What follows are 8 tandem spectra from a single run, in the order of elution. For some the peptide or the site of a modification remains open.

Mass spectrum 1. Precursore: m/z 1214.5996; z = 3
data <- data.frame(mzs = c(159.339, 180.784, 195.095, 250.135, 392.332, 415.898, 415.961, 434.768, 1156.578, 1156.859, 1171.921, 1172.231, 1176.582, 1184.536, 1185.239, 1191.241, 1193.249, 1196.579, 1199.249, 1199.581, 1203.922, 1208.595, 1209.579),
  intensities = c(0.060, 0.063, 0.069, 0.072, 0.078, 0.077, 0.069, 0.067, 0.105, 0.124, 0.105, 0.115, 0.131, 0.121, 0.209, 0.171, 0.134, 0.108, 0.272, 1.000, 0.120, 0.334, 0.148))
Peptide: unassigned

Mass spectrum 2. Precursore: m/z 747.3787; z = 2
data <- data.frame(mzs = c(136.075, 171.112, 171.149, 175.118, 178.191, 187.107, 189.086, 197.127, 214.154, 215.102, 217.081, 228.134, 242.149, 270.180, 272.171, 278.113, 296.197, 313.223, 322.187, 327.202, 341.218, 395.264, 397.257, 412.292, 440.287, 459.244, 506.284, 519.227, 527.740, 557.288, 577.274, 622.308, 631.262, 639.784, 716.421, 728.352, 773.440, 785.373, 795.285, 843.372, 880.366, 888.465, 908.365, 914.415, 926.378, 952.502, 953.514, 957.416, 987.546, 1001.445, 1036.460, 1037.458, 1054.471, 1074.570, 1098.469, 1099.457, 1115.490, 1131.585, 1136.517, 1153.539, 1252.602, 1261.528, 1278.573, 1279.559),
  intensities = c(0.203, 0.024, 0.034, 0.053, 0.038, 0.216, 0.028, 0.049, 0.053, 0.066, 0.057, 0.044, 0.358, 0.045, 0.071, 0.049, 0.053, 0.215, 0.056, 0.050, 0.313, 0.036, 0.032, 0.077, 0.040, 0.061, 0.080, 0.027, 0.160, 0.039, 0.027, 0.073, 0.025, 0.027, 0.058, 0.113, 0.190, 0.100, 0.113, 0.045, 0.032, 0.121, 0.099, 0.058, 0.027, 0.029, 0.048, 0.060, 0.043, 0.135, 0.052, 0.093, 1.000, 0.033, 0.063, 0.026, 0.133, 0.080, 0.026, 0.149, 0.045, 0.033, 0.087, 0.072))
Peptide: none found
Some peaks fit a peptide that may have been co-isolated: SEFGSVDGPLPHPR, 2+, precursor 747.87. Ions: 175.118 [y1]; 217.081 [b2]; 272.171 [y2]; 506.284 [y4]; 716.421 [y6]; 773.440 [y7]; 888.465 [y8]; 1074.570 [y10]; 1131.585 [y11]

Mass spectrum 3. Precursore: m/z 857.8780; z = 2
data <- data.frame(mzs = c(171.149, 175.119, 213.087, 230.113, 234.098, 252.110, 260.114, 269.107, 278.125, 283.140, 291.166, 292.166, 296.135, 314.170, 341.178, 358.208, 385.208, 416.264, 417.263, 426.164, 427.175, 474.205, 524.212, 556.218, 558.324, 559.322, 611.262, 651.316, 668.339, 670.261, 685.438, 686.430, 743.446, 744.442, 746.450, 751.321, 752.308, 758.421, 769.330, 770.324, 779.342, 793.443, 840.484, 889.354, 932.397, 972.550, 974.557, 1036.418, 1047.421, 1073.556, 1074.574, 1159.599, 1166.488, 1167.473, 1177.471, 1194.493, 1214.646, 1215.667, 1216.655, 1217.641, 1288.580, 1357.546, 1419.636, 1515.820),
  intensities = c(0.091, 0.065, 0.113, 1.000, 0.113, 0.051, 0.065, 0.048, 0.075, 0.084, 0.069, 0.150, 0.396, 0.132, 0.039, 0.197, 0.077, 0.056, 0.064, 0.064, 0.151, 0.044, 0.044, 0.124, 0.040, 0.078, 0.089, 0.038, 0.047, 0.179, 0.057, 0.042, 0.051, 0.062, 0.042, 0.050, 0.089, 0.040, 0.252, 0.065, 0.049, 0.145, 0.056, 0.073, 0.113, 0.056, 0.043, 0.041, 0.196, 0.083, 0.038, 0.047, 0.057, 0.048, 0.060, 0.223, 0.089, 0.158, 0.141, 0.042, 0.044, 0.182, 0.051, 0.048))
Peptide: no reliable match

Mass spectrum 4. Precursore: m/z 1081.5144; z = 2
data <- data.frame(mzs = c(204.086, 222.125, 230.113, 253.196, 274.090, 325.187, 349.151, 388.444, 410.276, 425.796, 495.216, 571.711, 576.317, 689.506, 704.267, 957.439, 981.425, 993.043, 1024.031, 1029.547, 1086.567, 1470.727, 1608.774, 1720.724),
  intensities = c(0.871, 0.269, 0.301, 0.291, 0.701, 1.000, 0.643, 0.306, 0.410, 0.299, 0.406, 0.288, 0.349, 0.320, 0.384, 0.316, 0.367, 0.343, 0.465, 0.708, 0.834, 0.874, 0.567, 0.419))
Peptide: unidentified

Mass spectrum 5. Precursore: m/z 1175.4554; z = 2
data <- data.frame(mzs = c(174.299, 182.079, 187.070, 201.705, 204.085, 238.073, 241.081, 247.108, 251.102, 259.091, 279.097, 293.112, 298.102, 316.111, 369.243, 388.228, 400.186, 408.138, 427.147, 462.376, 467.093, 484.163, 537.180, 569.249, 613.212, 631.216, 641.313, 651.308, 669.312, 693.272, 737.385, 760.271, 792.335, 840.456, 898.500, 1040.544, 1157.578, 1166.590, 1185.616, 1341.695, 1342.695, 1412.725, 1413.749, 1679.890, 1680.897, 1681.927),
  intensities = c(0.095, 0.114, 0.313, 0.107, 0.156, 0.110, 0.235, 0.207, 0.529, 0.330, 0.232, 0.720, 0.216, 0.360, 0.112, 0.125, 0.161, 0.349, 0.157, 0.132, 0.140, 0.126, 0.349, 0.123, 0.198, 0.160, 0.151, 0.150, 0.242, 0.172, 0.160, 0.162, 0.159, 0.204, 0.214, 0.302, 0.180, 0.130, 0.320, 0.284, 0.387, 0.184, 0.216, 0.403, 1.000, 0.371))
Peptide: unknown

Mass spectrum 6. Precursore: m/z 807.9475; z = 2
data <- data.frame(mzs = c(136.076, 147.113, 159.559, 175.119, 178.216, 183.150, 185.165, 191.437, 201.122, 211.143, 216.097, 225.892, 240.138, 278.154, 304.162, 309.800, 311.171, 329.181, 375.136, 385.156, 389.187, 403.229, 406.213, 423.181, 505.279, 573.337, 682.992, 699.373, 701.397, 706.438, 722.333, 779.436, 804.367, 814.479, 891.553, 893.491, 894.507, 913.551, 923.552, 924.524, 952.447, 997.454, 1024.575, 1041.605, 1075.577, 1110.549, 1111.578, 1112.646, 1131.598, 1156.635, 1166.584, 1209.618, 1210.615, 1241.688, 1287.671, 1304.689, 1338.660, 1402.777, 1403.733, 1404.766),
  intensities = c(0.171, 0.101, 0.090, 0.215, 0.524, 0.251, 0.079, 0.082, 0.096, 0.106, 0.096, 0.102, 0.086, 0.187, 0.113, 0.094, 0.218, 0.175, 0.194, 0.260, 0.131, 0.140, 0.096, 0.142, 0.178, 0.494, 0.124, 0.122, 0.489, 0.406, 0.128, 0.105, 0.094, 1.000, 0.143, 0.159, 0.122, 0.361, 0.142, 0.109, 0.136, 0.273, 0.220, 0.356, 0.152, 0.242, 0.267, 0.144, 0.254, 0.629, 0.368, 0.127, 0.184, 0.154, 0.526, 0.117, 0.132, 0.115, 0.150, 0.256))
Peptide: unknown
Some peaks fit a peptide that may have been co-isolated: LSQMDQVIQGLVER, 2+, precursor 808.43. Ions: 175.119 [y1]; 201.122 [b2]; 304.162 [y2]; 329.181 [b3]; 403.229 [y3]; 573.337 [y5]; 701.397 [y6]; 814.479 [y7]; 913.551 [y8]; 1041.605 [y9]; 1156.635 [y10]; 1287.671 [y11]

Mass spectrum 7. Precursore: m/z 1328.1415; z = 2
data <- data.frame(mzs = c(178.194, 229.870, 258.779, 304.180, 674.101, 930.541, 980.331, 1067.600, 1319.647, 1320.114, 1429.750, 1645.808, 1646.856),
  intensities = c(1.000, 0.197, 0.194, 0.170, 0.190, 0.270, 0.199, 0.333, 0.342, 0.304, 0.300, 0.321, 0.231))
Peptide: GAGYTFGQDISETFNHANGLTLVSR 60%
Ions assigned: 930.541 [y9]; 1067.600 [y10]; 1429.750 [y13]; 1645.808 [y15]; 1319.647 [prec-NH3²⁺]

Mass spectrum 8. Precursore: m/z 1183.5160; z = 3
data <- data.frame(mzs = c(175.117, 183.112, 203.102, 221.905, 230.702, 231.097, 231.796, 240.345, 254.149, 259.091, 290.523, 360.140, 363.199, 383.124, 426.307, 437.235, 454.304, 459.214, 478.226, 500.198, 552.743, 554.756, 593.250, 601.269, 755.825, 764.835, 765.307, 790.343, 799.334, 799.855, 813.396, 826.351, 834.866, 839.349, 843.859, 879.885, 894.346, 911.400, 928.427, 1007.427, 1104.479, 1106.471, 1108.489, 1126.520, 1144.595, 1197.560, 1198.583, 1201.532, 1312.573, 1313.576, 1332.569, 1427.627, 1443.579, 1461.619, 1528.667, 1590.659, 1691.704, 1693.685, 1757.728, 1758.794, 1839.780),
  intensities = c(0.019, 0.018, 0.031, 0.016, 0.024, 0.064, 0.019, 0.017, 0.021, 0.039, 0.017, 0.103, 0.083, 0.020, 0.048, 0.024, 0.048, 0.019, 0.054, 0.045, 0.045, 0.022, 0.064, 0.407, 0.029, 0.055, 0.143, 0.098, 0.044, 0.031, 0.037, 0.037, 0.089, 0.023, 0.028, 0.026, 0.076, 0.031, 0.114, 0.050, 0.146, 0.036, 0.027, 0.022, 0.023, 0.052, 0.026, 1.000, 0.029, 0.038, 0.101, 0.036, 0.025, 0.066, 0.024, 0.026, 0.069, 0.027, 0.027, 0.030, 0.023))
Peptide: no confident match
Some peaks fit a peptide that may have been co-isolated: LGLGIDEDDPTADDTSAAVTEEMPPLEGDDDTSR, 3+, precursor 1183.18. Ions: 175.117 [y1]; 363.199 [y3]; 454.304 [b5]; 478.226 [y4]; 593.250 [y5]; 765.307 [y7]; 813.396 [b8]; 894.346 [y8]; 928.427 [b9]; 1007.427 [y9]; 1104.479 [y10]; 1126.520 [b11]; 1197.560 [b12]; 1201.532 [y11]; 1332.569 [y12]; 1461.619 [y13]; 1528.667 [b15]; 1590.659 [y14]; 1691.704 [y15]

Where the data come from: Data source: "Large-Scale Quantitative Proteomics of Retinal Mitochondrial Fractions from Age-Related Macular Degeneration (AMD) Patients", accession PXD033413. Sample organism: Homo sapiens. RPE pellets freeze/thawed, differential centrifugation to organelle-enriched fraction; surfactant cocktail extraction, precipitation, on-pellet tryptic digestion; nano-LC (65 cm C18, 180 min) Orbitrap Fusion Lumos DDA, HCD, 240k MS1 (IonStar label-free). Experimental condition: material: retinal pigment epithelium, organelle-enriched fraction; clinical group: early AMD (Minnesota Grading System stage 2). The peptides result from digestion with trypsin. Spectra from Orbitrap Fusion Lumos.